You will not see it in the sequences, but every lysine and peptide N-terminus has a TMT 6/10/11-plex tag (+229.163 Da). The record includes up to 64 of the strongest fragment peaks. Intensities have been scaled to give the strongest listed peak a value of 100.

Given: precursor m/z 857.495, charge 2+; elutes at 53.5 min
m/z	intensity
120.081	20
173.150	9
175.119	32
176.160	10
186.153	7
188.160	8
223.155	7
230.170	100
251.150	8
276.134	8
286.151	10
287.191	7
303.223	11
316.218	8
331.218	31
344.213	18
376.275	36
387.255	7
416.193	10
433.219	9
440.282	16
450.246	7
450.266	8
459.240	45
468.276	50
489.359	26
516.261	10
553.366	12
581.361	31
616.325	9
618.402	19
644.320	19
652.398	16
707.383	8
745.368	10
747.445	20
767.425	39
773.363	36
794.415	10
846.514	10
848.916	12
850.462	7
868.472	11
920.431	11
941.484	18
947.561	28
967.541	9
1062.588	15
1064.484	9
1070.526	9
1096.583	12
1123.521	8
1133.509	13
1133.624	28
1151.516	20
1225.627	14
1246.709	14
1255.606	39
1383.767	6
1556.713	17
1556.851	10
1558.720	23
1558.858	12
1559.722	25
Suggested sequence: THLADTVEELK (99%)
Molecular formula: C70[13C]8H130N16[15N]2O24
Theoretical neutral mass: 1712.9714 Da
Bonds covered: 10 of 10
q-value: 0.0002
Source protein: Peripheral plasma membrane protein CASK (CASK, Q24210)
Location: 287-297
Protein's organism: Drosophila melanogaster
Neutral mass: 1712.975 Da
Order taken from the database: none
Ions assigned:
120.081	20	?
173.150	9	?
175.119	32	?
176.160	10	?
186.153	7	?
188.160	8	?
223.155	7	int(HL-CO)
230.170	100	cleaved tag
251.150	8	int(HL)
276.134	8	?
286.151	10	?
287.191	7	?
303.223	11	a1
316.218	8	?
331.218	31	b1
344.213	18	?
376.275	36	y1
387.255	7	?
416.193	10	?
433.219	9	?
440.282	16	a2
450.246	7	?
450.266	8	b2-H2O
459.240	45	?
468.276	50	b2
489.359	26	y2
516.261	10	?
553.366	12	a3
581.361	31	b3
616.325	9	?
618.402	19	y3
644.320	19	?
652.398	16	b4
707.383	8	?
745.368	10	?
747.445	20	y4
767.425	39	b5
773.363	36	?
794.415	10	?
846.514	10	y5
848.916	12	?
850.462	7	b6-H2O
868.472	11	b6
920.431	11	?
941.484	18	?
947.561	28	y6
967.541	9	b7
1062.588	15	y7
1064.484	9	?
1070.526	9	?
1096.583	12	b8
1123.521	8	?
1133.509	13	?
1133.624	28	y8
1151.516	20	?
1225.627	14	b9
1246.709	14	y9
1255.606	39	?
1383.767	6	y10
1556.713	17	?
1556.851	10	?
1558.720	23	?
1558.858	12	?
1559.722	25	?

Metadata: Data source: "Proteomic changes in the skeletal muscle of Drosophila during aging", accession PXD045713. organism=Drosophila melanogaster. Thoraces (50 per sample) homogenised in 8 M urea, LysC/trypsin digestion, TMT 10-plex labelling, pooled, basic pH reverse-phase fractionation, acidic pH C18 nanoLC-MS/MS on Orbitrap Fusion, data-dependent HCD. Protease used: trypsin. The fragmentation method was HCD, and the measurements were made on Orbitrap Fusion.